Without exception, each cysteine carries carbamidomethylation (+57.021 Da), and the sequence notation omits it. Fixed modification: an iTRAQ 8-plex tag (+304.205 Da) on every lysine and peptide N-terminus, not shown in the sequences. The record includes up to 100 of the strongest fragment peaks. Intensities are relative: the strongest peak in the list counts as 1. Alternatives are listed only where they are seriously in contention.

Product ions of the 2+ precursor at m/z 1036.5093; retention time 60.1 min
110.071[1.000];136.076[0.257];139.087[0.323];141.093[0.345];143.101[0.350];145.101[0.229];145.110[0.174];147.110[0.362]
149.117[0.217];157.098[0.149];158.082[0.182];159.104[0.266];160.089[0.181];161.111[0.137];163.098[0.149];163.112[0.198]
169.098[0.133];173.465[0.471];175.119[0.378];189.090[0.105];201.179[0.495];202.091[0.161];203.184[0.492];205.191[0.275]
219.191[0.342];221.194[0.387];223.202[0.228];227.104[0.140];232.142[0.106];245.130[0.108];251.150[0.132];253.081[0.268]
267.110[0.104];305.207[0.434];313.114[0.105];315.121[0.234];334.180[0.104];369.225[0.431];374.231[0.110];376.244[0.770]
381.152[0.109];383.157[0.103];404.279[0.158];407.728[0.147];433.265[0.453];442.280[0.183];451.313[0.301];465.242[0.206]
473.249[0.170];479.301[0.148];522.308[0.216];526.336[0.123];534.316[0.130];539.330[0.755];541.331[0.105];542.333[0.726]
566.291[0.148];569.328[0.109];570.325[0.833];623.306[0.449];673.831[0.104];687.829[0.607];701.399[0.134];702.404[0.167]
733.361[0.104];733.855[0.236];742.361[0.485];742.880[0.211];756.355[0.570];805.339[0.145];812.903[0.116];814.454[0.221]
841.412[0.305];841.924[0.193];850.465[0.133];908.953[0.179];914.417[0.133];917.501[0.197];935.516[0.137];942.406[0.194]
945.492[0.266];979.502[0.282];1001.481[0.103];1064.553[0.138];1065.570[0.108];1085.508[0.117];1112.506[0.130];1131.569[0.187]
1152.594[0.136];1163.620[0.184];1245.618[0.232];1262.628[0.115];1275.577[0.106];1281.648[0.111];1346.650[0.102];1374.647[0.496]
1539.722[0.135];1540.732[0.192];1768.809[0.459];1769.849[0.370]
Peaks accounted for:
y1 +R 175.119
y2 +G 232.142
y4 +PL 442.280
y5 +P 539.330
y6 +Y 702.404
y8 +SQ 917.501
y9 +F 1064.553
y13 1539.722
y5-NH3 522.308
y11-H2O 1262.628
imm(Y) 136.076
y13 13C 1540.732
Proposed sequence: PMCVESFSQYPPLGR (confidence 0.90)
Modifications: only the fixed ones
Calculated monoisotopic mass: 2071.0174 Da
Intensity explained: 11%

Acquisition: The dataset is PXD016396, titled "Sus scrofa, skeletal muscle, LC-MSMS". This sample is of Sus scrofa domesticus origin. The sample: run type: fraction series; strain: Duroc x Landrace x Large White crossbred; material: longissimus dorsi skeletal muscle; multiplexed diets: control (1.31% lysine), lysine deficiency (0.83% lysine), lysine rescue, pooled reference; fraction: 8. Digestion protease: trypsin. Instrument used: Orbitrap Fusion. Fragmentation used: HCD.